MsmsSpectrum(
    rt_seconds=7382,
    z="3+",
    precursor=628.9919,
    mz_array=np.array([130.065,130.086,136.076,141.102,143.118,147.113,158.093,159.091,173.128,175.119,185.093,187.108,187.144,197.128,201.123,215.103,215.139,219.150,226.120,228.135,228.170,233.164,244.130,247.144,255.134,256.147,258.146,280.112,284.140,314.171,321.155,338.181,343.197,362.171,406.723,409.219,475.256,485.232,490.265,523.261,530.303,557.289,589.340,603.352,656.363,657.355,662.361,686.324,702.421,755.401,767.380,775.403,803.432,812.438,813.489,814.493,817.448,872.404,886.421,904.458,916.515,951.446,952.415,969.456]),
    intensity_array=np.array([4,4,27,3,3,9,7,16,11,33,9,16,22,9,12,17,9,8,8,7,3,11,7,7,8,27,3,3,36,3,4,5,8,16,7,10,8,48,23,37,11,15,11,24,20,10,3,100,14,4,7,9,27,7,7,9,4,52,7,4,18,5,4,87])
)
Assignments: y1 +R = 175.119; y2 +Y = 338.181; y3 +A = 409.219; y4 +N = 523.261; y5 +Y = 686.324; y6 +W = 872.404; y7 +P = 969.456; y7++ = 485.232; b2 +DV = 215.103; b3 +V = 314.171; b5 +KD = 557.289; b6 +V = 656.363; b7 +F = 803.432; b8 +L = 916.515; y1-NH3 = 158.093; y2-NH3 = 321.155; a2 = 187.108; internal VF-CO = 219.150; internal VK = 228.170; internal KD = 244.130; internal VF = 247.144; internal PW-CO = 256.147; internal PW = 284.140; internal VKD = 343.197; internal DVF = 362.171; internal DVFL = 475.256; internal KDVF = 490.265; imm. Y = 136.076; imm. W = 159.091
Best candidate: DVVKDVFLPWYNAYR (prob. 99%)
PTMs: none | Matched intensity: 71% | Bonds covered: 12 of 14 | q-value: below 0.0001 | Residues the ladder does not order: D1-V2, K4-D5

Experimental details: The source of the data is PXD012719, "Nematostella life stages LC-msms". Source species: Nematostella vectensis. Cleaved with trypsin. Note that the data were acquired on Q Exactive with HCD fragmentation.